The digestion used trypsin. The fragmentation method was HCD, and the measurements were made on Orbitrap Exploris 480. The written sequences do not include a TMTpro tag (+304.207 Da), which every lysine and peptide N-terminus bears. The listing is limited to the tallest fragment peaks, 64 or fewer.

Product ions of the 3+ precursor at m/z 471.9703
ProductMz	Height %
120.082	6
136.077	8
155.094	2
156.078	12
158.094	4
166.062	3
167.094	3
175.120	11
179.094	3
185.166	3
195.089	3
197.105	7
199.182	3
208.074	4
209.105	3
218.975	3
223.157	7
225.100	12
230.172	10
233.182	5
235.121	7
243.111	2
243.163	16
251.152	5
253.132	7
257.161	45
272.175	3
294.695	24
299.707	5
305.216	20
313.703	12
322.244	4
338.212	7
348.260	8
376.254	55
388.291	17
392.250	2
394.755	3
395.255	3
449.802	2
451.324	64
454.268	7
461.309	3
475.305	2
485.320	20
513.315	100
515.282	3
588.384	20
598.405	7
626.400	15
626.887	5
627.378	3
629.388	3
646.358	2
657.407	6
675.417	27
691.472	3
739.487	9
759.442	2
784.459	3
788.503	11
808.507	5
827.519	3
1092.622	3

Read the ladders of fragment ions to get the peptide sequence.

The precursor at m/z 471.9703 with charge 3+ has a neutral mass of 1412.889 Da.

y series, read from the C-terminus, starting from water plus a proton (19.018):
y1 451.324: +432.306 = K(+304.21)
y2 588.384: +137.060 = H
y3 675.417: +87.033 = S
y4 788.503: +113.086 = L/I
MH+ - last y ion: 625.39 = residues left unassigned

We read the b series from the N-terminus, starting from a proton (1.007):
b1 376.254: +375.247 = A with the terminal +304.21
b2 513.315: +137.061 = H
b3 626.400: +113.085 = L/I
b4 739.487: +113.087 = L/I
The gap from the last b ion to the whole peptide (MH+, less water) is 656.40, which corresponds to residues left unassigned

The matched peptide is AHILSHK, calculated mass 1412.875 Da. The steps do not tell L from I, so the letters chosen there are not shown by the ladders.

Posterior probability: 0.99
Ions assigned: 513.315 is b2, 451.324 is y1, 376.254 is b1, 257.161 is b2²⁺, 675.417 is y3, 294.695 is y2²⁺, 485.320 is a2, 588.384 is y2, 305.216 is intact tag, 626.400 is b3, 313.703 is b3²⁺, 225.100 is internal SH, 788.503 is y4, 739.487 is b4, 348.260 is a1, 338.212 is y3²⁺, 197.105 is internal SH-CO, 223.157 is internal HI-CO, 598.405 is a3, 657.407 is y3-H2O, 251.152 is internal HI, 808.507 is b5-H2O, 394.755 is y4²⁺